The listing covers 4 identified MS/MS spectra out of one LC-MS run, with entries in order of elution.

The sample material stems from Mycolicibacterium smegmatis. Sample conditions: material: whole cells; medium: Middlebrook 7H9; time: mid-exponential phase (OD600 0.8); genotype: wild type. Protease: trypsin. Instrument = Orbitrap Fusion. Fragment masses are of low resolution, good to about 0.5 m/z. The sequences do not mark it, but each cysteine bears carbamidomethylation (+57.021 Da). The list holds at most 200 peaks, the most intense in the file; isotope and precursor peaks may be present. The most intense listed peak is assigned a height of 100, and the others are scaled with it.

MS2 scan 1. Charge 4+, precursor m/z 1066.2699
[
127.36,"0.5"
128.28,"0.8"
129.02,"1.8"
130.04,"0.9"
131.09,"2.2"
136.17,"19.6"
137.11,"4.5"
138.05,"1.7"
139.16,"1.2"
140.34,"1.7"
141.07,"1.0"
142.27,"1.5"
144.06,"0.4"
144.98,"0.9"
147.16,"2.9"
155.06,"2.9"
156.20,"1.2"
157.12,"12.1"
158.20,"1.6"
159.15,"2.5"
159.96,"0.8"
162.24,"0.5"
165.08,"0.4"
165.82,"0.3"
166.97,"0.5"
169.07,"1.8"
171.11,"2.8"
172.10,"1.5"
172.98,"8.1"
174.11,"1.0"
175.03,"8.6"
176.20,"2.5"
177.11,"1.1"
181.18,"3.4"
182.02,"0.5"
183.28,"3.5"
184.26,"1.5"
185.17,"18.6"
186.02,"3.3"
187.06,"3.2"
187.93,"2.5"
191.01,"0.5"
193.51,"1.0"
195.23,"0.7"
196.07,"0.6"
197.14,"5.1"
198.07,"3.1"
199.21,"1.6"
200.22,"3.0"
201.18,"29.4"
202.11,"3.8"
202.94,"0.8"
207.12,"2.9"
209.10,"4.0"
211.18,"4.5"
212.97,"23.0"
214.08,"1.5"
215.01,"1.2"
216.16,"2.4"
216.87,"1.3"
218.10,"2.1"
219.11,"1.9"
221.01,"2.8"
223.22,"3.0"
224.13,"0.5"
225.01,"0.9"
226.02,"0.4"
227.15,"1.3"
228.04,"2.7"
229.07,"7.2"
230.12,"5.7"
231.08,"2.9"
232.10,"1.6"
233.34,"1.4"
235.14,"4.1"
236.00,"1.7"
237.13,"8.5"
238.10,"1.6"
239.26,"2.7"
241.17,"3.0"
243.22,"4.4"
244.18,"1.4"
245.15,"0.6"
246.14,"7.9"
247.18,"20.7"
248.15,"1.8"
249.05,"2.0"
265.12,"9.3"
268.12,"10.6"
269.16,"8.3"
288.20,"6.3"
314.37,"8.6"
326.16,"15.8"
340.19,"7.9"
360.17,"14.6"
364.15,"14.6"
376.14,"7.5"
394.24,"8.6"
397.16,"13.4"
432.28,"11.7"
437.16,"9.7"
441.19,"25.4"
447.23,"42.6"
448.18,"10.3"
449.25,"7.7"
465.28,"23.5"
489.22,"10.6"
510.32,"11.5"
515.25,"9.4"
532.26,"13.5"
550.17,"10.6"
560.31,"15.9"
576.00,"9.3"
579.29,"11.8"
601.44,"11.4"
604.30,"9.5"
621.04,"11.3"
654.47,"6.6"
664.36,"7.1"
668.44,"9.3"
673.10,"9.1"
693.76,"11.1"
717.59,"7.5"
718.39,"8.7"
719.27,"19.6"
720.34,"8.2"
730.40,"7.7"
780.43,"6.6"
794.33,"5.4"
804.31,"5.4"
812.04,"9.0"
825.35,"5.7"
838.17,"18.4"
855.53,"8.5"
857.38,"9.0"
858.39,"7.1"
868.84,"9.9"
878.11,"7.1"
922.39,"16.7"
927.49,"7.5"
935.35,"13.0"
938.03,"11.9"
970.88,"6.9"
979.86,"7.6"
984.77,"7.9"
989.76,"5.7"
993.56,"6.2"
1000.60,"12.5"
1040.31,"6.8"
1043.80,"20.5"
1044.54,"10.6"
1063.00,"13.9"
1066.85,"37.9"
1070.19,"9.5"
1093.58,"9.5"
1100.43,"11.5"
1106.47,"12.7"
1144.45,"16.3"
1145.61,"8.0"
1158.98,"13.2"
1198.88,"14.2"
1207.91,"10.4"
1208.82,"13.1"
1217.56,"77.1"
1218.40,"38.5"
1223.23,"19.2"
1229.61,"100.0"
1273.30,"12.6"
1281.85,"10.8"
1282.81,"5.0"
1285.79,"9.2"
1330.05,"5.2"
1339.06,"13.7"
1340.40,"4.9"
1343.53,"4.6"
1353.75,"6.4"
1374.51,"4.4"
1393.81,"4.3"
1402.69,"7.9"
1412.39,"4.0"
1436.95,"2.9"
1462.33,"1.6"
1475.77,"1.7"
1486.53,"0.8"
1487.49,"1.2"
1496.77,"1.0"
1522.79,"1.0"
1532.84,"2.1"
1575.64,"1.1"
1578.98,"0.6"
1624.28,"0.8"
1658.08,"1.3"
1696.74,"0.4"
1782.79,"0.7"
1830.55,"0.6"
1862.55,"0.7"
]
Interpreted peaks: 147.16 y1; 246.14 y2; 510.32 y4; 718.39 y6; 855.53 y7; 673.10 y11 2+; 1043.80 y18 2+; 1100.43 y19 2+; 1217.56 y21 2+; 812.04 y21 3+; 935.35 y25 3+; 201.18 b2; 364.15 b3; 465.28 b4; 447.23 b4-H2O; 560.31 b5-H2O; 1281.85 b23 2+ or y22 2+; 136.17 immonium Y; 448.18 b4-H2O 13C
Ranking:
1. AEYTLPDLDYDYGALEPHISGQINELHHSKHHATYVK, confident
Modifications: none
Bonds covered: 13 of 36
Precursor neutral mass: 4261.050 Da

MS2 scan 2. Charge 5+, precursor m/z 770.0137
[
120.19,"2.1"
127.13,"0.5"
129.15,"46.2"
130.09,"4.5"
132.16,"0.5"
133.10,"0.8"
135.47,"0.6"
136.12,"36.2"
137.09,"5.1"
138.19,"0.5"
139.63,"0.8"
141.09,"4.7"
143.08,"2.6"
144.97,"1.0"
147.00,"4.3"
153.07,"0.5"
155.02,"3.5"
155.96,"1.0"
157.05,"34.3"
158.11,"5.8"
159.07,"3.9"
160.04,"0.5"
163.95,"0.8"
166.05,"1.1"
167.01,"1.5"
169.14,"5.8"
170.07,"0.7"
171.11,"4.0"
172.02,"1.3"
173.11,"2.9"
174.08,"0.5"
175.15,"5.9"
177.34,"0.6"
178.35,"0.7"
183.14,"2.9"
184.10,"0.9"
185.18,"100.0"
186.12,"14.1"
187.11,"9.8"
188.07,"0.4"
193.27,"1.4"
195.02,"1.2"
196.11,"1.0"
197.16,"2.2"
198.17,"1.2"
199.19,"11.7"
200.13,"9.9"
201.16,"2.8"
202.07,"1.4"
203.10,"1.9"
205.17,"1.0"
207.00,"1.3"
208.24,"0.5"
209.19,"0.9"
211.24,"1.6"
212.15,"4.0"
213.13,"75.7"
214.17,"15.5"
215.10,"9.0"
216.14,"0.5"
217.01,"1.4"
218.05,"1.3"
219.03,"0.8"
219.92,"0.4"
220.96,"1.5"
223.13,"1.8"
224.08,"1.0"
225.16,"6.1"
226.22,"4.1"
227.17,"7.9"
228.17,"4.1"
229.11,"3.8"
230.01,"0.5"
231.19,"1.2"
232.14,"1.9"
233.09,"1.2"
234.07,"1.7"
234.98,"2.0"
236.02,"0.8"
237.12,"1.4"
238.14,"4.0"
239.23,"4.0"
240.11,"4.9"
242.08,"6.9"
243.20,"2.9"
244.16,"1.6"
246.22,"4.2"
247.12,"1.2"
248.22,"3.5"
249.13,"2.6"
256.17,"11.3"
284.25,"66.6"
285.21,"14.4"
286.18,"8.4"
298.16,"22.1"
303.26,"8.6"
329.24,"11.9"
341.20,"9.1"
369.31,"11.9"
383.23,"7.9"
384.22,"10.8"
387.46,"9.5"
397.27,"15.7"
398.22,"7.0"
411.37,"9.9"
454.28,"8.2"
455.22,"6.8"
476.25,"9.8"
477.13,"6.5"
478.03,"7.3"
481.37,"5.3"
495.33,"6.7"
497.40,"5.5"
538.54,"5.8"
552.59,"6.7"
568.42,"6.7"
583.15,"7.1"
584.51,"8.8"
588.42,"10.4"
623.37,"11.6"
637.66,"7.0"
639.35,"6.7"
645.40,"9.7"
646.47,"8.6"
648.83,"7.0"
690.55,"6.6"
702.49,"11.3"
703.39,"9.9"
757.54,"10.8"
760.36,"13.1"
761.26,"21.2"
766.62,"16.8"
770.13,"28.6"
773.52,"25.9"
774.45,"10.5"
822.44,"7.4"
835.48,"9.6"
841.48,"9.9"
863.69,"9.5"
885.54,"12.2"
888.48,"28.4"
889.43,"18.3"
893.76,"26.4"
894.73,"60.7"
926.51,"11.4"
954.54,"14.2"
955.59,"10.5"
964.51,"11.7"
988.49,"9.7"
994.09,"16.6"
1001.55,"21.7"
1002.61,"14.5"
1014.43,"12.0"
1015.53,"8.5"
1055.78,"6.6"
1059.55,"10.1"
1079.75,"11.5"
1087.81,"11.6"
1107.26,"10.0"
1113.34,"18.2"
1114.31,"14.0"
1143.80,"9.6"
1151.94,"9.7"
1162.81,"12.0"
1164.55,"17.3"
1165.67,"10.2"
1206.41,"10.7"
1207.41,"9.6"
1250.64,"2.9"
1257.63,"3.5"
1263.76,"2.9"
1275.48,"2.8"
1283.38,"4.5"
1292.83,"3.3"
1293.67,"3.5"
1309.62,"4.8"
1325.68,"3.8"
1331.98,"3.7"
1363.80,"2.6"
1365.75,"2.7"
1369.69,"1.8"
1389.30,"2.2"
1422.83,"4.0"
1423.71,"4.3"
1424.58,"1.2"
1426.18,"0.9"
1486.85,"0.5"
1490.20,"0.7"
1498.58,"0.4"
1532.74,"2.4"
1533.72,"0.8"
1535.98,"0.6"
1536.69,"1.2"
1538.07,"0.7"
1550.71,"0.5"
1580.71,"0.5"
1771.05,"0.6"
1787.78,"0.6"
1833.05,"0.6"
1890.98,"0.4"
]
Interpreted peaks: 147.00 y1; 303.26 y2; 588.42 y5; 702.49 y6; 773.52 y7; 387.46 y7 2+; 888.48 y8; 1001.55 y9; 1164.55 y10; 1363.80 y12; 1014.43 y19 2+; 1162.81 y23 2+; 926.51 y27 3+; 213.13 b2; 284.25 b3; 397.27 b4; 199.19 b4 2+; 129.15 y1-H2O; 185.18 a2; 256.17 a3; 369.31 a4; 136.12 immonium Y; 774.45 y7 13C; 889.43 y8 13C; 1002.61 y9 13C; 1165.67 y10 13C
Ranking:
1. VLALLGDSVTTDHISPAGAIKPGTPAAQYLDANGVERK, confident
Modifications: none
Bonds covered: 15 of 37
Precursor neutral mass: 3845.032 Da

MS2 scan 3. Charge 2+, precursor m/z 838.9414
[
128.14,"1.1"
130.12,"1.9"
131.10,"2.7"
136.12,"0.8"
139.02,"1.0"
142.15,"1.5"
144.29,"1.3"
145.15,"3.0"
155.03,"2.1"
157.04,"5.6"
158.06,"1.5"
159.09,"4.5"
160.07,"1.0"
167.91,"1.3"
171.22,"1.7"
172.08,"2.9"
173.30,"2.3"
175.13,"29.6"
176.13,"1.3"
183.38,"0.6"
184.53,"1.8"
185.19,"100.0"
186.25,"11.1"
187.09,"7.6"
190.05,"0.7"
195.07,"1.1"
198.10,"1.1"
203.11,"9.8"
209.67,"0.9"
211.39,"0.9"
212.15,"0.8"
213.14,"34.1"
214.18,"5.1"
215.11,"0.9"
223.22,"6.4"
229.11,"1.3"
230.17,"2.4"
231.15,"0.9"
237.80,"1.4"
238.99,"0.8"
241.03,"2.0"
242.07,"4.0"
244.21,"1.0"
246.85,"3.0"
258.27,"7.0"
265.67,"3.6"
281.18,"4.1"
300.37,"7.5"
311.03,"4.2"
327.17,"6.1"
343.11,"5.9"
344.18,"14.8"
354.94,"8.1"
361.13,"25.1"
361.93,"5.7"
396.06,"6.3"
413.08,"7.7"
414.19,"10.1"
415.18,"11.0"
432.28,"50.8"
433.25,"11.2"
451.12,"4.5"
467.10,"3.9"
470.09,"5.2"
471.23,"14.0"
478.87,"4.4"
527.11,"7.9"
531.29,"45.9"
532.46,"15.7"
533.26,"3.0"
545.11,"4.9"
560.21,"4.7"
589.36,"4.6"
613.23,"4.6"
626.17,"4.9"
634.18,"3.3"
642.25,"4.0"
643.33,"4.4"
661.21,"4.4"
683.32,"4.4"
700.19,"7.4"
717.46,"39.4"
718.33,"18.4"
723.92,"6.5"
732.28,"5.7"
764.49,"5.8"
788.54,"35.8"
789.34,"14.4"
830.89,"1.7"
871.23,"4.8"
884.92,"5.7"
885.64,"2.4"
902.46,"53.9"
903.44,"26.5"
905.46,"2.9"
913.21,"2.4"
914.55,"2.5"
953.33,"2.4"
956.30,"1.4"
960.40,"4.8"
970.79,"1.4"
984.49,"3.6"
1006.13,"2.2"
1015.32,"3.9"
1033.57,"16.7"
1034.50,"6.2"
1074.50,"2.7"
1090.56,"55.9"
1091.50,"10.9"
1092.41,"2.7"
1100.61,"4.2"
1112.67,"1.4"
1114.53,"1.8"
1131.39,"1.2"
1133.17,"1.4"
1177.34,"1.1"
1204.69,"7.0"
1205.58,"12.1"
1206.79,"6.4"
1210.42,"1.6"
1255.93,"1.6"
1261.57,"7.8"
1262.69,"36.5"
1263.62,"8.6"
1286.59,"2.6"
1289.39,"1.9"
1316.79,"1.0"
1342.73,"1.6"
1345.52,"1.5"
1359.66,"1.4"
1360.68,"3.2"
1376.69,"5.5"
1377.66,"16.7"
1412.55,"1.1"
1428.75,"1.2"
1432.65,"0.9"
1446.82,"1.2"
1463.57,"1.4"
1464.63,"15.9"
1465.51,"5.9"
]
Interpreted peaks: 175.13 y1; 361.13 y2; 432.28 y3; 533.26 y4; 661.21 y6; 718.33 y7; 789.34 y8; 902.46 y9; 1100.61 y11; 1286.59 y13; 157.04 y1-H2O; 343.11 y2-H2O; 344.18 y2-NH3; 414.19 y3-H2O; 415.18 y3-NH3; 643.33 y6-H2O; 984.49 y10-NH3; 560.21 b5-NH3; 159.09 immonium W; 433.25 y3 13C; 903.44 y9 13C
Ranking:
1. LNYDAVVLAGGATAWR, confident
Modifications: none
Bonds covered: 10 of 15
Precursor neutral mass: 1675.868 Da

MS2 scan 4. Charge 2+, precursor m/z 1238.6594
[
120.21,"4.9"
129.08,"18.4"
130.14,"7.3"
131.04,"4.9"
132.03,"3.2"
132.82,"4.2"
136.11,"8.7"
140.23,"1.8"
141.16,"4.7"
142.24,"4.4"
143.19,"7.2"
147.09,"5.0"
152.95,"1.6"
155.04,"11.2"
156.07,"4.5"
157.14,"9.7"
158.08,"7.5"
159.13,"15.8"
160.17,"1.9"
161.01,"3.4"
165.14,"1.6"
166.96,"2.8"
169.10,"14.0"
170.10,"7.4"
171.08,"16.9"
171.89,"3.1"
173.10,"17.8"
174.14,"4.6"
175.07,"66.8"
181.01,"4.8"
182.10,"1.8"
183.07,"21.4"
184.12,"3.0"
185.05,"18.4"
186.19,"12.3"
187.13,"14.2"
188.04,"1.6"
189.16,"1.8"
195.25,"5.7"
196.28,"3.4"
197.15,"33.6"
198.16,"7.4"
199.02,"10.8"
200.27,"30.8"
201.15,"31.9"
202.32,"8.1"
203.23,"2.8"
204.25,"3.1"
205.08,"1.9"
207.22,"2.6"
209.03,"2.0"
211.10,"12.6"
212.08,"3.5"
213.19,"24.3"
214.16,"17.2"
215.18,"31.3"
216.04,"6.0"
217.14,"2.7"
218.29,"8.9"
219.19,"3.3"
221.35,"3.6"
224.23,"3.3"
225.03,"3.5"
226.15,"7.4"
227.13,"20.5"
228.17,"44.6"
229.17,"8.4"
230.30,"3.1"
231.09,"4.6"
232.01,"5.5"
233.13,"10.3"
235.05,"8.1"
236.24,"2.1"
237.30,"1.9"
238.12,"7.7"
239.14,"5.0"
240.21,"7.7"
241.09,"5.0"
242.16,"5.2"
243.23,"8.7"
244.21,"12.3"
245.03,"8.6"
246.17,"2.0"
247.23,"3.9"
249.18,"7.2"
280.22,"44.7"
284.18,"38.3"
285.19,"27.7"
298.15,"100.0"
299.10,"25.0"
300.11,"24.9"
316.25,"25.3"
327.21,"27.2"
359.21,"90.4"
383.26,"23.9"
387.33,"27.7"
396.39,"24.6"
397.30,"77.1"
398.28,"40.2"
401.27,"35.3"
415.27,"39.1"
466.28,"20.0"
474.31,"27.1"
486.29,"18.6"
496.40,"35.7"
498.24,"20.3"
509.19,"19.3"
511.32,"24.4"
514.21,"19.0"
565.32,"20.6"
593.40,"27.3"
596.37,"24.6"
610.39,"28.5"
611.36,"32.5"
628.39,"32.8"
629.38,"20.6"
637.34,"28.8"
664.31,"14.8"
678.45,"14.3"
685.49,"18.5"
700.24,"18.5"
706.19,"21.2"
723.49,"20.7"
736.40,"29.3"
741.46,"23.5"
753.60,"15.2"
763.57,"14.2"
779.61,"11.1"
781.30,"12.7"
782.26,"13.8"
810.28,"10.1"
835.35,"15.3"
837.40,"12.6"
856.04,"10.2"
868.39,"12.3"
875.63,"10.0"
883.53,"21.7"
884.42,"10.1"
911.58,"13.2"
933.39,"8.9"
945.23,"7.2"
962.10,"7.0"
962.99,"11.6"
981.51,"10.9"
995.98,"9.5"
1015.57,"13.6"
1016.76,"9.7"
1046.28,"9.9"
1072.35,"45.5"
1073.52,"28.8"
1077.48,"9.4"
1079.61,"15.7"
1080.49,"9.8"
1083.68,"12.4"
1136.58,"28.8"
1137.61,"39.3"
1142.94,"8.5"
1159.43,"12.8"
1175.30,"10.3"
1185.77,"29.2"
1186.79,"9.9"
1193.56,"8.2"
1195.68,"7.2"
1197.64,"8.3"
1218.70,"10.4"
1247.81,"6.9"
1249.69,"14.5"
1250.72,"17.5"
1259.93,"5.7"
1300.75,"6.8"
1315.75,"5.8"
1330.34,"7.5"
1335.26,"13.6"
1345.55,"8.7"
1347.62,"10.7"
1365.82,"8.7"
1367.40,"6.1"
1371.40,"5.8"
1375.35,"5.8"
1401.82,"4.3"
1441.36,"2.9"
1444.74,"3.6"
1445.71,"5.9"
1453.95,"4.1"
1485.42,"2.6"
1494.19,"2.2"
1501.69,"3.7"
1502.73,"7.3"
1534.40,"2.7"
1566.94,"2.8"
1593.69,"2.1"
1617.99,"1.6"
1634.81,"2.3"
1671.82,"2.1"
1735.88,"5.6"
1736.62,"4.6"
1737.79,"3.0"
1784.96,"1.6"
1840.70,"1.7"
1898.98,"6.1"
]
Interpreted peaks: 175.07 y1; 359.21 y3; 474.31 y4; 637.34 y5; 736.40 y6; 1079.61 y9; 1136.58 y10; 1249.69 y11; 1735.88 y17; 215.18 b2; 316.25 b3; 415.27 b4; 514.21 b5; 628.39 b6; 741.46 b7; 911.58 b9; 157.14 y1-H2O; 1347.62 y12-NH3; 197.15 b2-H2O; 298.15 b3-H2O; 397.30 b4-H2O; 496.40 b5-H2O; 610.39 b6-H2O; 611.36 b6-NH3; 723.49 b7-H2O; 187.13 a2; 387.33 a4; 486.29 a5; 883.53 y7 or a9; 136.11 immonium Y; 1080.49 y9 13C
Ranking:
1. ITTVVNIGIGGSDLGPVM(+15.99)VYDALR, confident
Modifications: oxidation on M18
Bonds covered: 15 of 23
Precursor neutral mass: 2475.304 Da